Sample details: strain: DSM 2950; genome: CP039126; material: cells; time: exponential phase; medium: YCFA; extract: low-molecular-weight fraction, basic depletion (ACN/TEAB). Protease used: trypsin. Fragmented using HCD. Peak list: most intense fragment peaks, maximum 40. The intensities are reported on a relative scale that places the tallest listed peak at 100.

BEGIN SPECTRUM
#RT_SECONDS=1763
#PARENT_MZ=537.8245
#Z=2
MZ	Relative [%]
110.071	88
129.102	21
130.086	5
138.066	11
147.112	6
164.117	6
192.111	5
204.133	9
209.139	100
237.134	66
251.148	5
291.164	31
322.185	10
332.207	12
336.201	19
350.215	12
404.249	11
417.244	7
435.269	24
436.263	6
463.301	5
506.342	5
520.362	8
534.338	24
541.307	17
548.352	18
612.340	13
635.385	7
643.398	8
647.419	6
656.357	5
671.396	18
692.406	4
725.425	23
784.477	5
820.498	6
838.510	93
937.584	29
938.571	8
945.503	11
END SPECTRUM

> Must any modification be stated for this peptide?
Nope.

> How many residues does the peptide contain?
The peptide is 10 residues long.

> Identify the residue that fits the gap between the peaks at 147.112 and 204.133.
A residue mass of 57.021, that of glycine (G), matches the observed gap of 57.021.

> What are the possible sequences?
HVILAHISGK (prob. 0.99)

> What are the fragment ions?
{"H immonium": 110.071, "y1-H2O": 129.102, "y1-NH3": 130.086, "y1": 147.112, "y2": 204.133, "a2": 209.139, "b2": 237.134, "int HI": 251.148, "y3": 291.164, "int LAH": 322.185, "b3-H2O": 332.207, "b6++": 336.201, "b3": 350.215, "y4": 404.249, "int ILAH": 435.269, "b8++": 436.263, "b4": 463.301, "a5": 506.342, "b5": 534.338, "y5": 541.307, "y6": 612.340, "a6": 643.398, "b6": 671.396, "y7": 725.425, "b7": 784.477, "y8-H2O": 820.498, "y8": 838.510, "y9": 937.584}